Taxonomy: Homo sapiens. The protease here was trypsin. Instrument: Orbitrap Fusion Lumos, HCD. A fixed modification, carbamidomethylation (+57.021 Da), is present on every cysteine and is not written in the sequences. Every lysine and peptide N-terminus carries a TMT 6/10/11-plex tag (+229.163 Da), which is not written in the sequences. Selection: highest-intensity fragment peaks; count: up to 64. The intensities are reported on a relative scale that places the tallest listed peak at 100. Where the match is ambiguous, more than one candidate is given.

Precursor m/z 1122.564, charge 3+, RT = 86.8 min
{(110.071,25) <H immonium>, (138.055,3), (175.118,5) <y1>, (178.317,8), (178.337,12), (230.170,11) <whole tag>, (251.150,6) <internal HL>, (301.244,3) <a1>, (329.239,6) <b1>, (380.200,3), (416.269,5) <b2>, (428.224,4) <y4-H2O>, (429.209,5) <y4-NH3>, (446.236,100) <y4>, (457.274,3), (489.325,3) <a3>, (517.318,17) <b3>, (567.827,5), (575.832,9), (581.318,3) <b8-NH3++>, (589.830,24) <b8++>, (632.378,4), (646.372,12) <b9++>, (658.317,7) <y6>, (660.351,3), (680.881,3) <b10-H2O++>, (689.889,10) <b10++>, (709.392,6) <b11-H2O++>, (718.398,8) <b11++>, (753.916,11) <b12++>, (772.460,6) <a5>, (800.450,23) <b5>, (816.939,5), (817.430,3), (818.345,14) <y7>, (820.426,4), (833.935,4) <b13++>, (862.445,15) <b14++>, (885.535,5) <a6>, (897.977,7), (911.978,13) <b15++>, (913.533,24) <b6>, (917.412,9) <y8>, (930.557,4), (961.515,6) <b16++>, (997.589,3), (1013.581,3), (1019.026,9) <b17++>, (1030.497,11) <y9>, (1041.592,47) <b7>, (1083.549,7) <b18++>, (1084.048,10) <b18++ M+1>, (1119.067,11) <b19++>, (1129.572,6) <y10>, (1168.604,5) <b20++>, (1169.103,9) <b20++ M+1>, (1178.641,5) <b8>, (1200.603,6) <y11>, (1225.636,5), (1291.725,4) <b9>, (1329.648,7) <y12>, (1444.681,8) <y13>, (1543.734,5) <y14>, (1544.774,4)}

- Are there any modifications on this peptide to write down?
  No.

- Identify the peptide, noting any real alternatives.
  VSTPWLQHLSGACGVVDEAVLVCPDPSSR (firm)

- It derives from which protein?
  ER membrane protein complex subunit 1 (EMC1, Q8N766), residues 215 to 243.

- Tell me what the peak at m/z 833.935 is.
  m/z 833.935 corresponds to b13++, i.e. the first 13 residues (VSTPWLQHLSGAC), charge 2+.